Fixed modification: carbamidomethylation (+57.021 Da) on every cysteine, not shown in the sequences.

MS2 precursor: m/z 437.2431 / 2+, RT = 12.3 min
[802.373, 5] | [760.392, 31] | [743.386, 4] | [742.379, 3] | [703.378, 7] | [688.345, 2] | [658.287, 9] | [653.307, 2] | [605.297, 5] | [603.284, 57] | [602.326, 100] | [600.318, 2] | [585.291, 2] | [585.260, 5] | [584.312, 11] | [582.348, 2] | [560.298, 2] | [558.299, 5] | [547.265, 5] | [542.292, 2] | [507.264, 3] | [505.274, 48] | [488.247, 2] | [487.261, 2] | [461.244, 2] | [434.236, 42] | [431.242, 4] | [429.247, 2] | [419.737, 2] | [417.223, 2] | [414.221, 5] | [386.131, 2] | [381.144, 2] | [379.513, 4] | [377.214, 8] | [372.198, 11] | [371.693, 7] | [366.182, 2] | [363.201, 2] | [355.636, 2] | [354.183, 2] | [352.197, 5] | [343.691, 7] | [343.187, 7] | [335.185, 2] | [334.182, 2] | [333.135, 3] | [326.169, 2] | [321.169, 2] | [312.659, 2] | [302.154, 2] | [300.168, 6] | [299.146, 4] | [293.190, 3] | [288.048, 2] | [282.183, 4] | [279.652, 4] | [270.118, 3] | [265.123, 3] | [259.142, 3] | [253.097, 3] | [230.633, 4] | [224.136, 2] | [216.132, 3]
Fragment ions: 377.214: y3; 434.236: y4; 505.274: y5; 602.326: y6; 703.378: y7; 352.197: y7^2+; 760.392: y8; 259.142: y2-NH3; 487.261: y5-H2O; 488.247: y5-NH3; 584.312: y6-H2O; 585.291: y6-NH3; 343.187: y7-H2O^2+; 742.379: y8-H2O; 371.693: y8-H2O^2+
Suggested sequence: LGTPAGTTR 0.99
Mods: none; Chemical formula: C36H64N12O13; Precursor error: +0.1 ppm; Intensity explained: 56%; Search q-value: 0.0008; Organism: Caulobacter vibrioides; Observed mass: 872.472 Da

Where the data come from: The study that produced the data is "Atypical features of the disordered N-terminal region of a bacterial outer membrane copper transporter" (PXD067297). This one is from Caulobacter vibrioides NA1000. Conditions of this sample: strain: NA1000; medium: PYE. The proteins underwent trypsin digestion. Measurements were performed with timsTOF Pro as the instrument.